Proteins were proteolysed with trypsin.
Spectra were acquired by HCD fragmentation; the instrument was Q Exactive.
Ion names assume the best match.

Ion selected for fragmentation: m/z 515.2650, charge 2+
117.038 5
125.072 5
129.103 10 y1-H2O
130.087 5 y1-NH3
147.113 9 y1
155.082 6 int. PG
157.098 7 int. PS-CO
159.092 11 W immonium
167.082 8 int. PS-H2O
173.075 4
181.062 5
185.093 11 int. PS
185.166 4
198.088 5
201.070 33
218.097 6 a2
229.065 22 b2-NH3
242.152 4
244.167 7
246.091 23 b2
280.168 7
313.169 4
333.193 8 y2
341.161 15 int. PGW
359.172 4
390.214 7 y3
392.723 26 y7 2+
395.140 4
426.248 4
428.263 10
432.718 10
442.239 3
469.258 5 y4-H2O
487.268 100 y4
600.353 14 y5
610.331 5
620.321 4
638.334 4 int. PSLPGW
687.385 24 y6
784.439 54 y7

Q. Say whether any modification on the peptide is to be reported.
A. No reportable modification.

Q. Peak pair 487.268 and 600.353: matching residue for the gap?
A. Gap of 113.085 observed, consistent with residue mass 113.084 for leucine or isoleucine (L/I).

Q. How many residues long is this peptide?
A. The peptide is 9 residues long.

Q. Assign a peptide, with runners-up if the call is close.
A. MNPSLPGWK
Chance of being right: 99%

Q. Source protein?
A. Phosphoenolpyruvate carboxykinase, cytosolic [GTP] (PCK1, P35558), residues 296 to 304.

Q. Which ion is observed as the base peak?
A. mz=487.268; ion=y4; description=the last 4 residues (PGWK), charge 1+